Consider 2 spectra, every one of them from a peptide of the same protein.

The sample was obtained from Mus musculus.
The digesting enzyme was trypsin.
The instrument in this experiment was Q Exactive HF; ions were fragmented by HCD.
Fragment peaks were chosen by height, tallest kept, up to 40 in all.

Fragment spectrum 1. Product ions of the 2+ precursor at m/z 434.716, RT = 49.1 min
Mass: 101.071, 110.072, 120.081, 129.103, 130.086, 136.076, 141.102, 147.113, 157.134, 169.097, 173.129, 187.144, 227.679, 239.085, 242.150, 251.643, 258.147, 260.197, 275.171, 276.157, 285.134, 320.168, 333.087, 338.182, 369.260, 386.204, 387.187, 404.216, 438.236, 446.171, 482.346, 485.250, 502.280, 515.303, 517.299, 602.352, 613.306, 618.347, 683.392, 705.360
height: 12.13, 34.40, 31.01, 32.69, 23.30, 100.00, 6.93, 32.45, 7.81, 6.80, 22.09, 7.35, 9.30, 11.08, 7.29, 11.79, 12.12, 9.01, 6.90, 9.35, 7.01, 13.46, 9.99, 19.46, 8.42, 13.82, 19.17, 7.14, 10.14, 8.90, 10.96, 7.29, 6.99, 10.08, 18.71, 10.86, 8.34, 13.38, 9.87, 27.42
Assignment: YCDNLLK
Confidence in the match: 0.95
Not ruled out: none found
Assigned peaks: y1-H2O+ = 129.103, y1-NH3+ = 130.086, imm(Y) = 136.076, y1+ = 147.113, a2+ = 239.085, y2+ = 260.197, int CDN = 333.087, int CDNL = 446.171, y5+ = 602.352, y6+ = 705.360
Another precursor seems to contribute: SLHFQATLQEK (3+), giving y2+ = 276.157, b3+ = 338.182, y3+ = 404.216, b4+ = 485.250, y4+ = 517.299, b5+ = 613.306, y5+ = 618.347

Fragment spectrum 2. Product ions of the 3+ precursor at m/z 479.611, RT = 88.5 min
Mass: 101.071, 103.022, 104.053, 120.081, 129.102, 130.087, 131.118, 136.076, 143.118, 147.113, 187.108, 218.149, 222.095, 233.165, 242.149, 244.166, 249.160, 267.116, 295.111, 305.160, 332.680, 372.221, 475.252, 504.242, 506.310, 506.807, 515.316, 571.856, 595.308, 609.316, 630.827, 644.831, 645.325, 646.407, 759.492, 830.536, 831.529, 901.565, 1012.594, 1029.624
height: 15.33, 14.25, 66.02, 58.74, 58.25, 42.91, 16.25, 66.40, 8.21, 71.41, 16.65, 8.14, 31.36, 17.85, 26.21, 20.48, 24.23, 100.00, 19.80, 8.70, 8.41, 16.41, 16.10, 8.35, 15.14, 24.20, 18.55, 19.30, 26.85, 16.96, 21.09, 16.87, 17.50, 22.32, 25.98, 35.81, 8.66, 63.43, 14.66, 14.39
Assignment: MYLQAAIVRIMK
Confidence in the match: 0.99
Not ruled out: none found
Assigned peaks: imm(Q) = 101.071, imm(M) = 104.053, y1-H2O+ = 129.102, y1-NH3+ = 130.087, imm(Y) = 136.076, y1+ = 147.113, int LQ = 242.149, a2+ = 267.116, b2+ = 295.111, y9-NH3++ = 506.807, y9++ = 515.316, y10++ = 571.856, y5+ = 646.407, y6+ = 759.492, y7+ = 830.536, y8+ = 901.565, y9-NH3+ = 1012.594, y9+ = 1029.624

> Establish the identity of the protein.
Cullin-2 (Cul2, Q9D4H8).

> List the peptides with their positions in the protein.
YCDNLLK (394-400), MYLQAAIVRIMK (678-689).

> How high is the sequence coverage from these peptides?
Sequence coverage is 3% (19 of 745 residues).